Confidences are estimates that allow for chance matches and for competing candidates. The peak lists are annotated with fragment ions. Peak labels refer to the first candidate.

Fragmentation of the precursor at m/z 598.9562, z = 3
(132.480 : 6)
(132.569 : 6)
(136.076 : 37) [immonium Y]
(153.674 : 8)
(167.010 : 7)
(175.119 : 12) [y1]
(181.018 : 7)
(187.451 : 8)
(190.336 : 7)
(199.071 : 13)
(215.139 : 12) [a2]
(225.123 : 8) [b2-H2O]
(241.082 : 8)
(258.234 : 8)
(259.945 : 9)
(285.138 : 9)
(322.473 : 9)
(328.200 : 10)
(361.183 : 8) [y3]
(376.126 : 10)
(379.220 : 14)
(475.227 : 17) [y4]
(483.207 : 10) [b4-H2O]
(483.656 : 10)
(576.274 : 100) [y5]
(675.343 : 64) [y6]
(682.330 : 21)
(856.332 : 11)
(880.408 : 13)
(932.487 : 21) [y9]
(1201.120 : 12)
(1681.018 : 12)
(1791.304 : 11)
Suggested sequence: EIEEQYASGLVTNGER
Confidence: very likely
Formula: C75H119N21O30
Monoisotopic mass: 1793.8432 Da
Source protein: DNA-directed RNA polymerase subunit beta' (rpoC, A0A2K8U4H7)
Measured neutral mass: 1793.847 Da
Residues the ladder does not order: E1-A7, S8-L10, G14-E15

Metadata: organism=Candidatus Thiodictyon syntrophicum str. Cad16. Recorded for this sample: strain: Cad16T; genome: GCA_002813775.1; material: cells from in situ dialysis bag culture; medium: autotrophic Pfennig's medium II; setting: Lake Cadagno chemocline, in situ. Protein cleavage by trypsin. The instrument was Q Exactive, and the fragmentation method was HCD.